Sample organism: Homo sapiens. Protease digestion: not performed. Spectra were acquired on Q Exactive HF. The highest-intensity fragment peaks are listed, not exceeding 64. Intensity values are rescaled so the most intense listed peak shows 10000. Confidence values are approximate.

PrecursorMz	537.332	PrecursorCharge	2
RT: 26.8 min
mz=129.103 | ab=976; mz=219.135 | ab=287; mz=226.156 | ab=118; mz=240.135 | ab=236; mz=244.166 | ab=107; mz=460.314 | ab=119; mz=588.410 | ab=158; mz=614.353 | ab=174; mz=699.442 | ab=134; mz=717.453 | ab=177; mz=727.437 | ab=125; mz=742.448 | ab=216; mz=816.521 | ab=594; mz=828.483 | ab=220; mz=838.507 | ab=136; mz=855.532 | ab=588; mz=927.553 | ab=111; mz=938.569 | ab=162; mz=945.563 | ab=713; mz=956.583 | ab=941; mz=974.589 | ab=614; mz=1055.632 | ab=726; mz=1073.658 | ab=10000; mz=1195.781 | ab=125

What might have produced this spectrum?
KEVEKKLTV - 0.99

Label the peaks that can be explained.
y2 at 219.135, y4 at 460.314, y5 at 588.410, y6 at 717.453, y7 at 816.521, y8 at 945.563, b5 at 614.353, b6 at 742.448, b7 at 855.532, b8 at 956.583, y6-18 at 699.442, y8-18 at 927.553, b2-18 at 240.135, b7-17 at 838.507, b8-18 at 938.569, precursor at 1073.658

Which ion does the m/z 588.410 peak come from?
m/z 588.410 is identified as y5, representing the last 5 residues (KKLTV), charge 1+.

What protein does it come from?
PSME3-interacting protein (PSME3IP1, Q9GZU8), residues 130 to 138.

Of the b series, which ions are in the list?
b5, b6, b7 and b8.